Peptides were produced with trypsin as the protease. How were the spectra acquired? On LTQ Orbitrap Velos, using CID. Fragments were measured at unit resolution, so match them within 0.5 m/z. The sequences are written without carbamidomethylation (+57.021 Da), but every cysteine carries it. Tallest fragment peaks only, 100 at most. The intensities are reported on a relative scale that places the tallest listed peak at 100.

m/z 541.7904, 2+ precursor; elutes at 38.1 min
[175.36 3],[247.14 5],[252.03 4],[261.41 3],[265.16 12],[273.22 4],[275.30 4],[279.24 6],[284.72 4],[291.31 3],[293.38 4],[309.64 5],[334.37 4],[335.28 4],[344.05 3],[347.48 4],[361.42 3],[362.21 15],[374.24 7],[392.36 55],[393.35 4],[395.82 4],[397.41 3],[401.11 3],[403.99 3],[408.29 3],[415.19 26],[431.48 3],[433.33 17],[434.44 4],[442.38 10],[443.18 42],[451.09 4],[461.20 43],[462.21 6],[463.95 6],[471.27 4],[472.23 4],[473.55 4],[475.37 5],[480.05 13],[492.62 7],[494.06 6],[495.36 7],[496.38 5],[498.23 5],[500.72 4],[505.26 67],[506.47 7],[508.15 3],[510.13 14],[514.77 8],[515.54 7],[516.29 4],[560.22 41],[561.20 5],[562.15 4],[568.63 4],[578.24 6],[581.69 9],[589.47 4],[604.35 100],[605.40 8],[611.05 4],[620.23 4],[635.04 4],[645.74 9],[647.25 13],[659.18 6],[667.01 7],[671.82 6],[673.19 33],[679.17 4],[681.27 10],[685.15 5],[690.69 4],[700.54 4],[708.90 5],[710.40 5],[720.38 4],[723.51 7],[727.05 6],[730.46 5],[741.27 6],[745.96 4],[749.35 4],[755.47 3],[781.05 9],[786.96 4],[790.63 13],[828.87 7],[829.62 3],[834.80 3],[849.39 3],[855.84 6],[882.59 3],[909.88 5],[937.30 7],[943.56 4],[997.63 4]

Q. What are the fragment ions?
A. y3 +TSK 335.28; y4 +G 392.36; y5 +L 505.26; y6 +V 604.35; y8 +SV 790.63; b5 578.24; b8 +LGT 849.39; b3-H2O 362.21; b4-H2O 461.20; b5-H2O 560.22; b7-H2O 730.46; a2 265.16; y4 iso1 393.35; b4-H2O iso1 462.21; b5-H2O iso1 561.20; y6 iso1 605.40

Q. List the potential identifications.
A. EYSVVLGTSK 0.99

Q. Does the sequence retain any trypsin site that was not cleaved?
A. None present.

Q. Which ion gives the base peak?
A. Ion y6 is the peak at m/z 604.35: the last 6 residues (VLGTSK), charge 1+.

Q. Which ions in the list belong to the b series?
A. b5 and b8.

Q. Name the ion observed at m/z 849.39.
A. The peak at m/z 849.39 comes from b8, that is, the first 8 residues (EYSVVLGT), charge 1+.